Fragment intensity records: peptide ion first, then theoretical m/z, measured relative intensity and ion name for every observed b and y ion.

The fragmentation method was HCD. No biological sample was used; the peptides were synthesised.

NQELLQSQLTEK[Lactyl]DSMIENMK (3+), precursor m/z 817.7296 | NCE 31
147.113 : 3503 <y1>
243.109 : 8228 <b2>
261.123 : 499 <y4^2>
278.153 : 3274 <y2>
372.151 : 10000 <b3>
392.196 : 4622 <y3>
485.235 : 7534 <b4>
521.239 : 7310 <y4>
584.273 : 1129 <y9^2>
598.320 : 3745 <b5>
634.323 : 4880 <y5>
648.794 : 412 <y10^2>
699.318 : 368 <y11^2>
726.378 : 3767 <b6>
755.860 : 210 <y12^2>
765.363 : 2681 <y6>
800.397 : 1220 <b13^2>
813.410 : 815 <b7>
852.395 : 4492 <y7>
863.405 : 406 <y14^2>
927.435 : 219 <y15^2>
941.469 : 1509 <b8>
967.422 : 7285 <y8>
1054.553 : 692 <b9>
1155.600 : 1184 <b10>
1167.538 : 7334 <y9>
1284.643 : 109 <b11>
1296.581 : 1796 <y10>
1397.629 : 3623 <y11>
1510.713 : 735 <y12>
1638.771 : 37 <y13>

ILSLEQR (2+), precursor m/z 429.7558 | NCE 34
175.119 : 1915 <y1>
227.175 : 1163 <b2>
303.178 : 2300 <y2>
314.207 : 197 <b3>
432.220 : 714 <y3>
545.304 : 947 <y4>
632.336 : 10000 <y5>
745.420 : 3101 <y6>

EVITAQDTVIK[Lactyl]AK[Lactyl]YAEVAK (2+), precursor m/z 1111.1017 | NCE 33
147.113 : 1920 <y1>
218.150 : 2817 <y2>
229.118 : 10000 <b2>
317.218 : 2056 <y3>
342.202 : 2256 <b3>
443.250 : 992 <b4>
446.261 : 1979 <y4>
514.287 : 961 <b5>
517.298 : 2642 <y5>
642.346 : 612 <b6>
680.361 : 3477 <y6>
858.420 : 673 <b8>
880.477 : 3438 <y7>
951.515 : 5679 <y8>
1151.631 : 6675 <y9>
1264.715 : 5938 <y10>
1363.783 : 2659 <y11>
1464.831 : 2375 <y12>
1579.858 : 2350 <y13>
1707.916 : 1187 <y14>
1778.953 : 1182 <y15>

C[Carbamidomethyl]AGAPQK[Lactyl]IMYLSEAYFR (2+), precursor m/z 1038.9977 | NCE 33
175.119 : 2444 <y1>
289.096 : 3025 <b3>
322.187 : 772 <y2>
485.251 : 991 <y3>
556.288 : 2120 <y4>
685.330 : 1161 <y5>
772.362 : 3979 <y6>
859.435 : 1528 <y13^2>
885.446 : 3374 <y7>
1048.510 : 5283 <y8>
1179.550 : 10000 <y9>
1292.634 : 7061 <y10>
1492.750 : 4397 <y11>
1620.809 : 933 <y12>
1717.862 : 8491 <y13>
1845.920 : 420 <y15>